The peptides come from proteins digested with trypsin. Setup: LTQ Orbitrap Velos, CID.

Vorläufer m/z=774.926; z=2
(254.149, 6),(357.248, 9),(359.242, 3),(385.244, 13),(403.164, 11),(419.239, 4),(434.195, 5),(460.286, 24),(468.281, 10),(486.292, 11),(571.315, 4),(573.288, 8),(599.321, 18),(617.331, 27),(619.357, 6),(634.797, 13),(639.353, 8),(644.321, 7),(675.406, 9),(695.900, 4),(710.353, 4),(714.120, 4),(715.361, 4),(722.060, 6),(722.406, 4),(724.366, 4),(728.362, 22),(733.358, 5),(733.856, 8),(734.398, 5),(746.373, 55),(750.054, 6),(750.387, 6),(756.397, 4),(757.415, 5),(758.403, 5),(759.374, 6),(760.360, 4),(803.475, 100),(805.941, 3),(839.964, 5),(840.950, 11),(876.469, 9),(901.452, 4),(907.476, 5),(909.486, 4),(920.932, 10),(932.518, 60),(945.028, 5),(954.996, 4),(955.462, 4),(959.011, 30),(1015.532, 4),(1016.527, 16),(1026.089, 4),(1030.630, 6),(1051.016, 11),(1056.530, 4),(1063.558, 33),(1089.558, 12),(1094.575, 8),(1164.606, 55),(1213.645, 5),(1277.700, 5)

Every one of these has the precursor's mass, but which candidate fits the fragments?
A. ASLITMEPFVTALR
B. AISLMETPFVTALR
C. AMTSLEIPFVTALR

Chosen: A (ASLITMEPFVTALR). The b and y ion matches total 13 for A, 9 for B and 5 for C.

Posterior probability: 0.99
Peak annotations:
* 803.475 = y7
* 932.518 = y8
* 746.373 = b7
* 1164.606 = y10
* 1063.558 = y9
* 617.331 = b6
* 460.286 = y4
* 728.362 = b7-H2O
* 599.321 = b6-H2O
* 385.244 = b4
* 1089.558 = b10
* 486.292 = b5
* 468.281 = b5-H2O
* 357.248 = a4
* 639.353 = y11^2
* 254.149 = b3-H2O
* 1277.700 = y11
* 359.242 = y3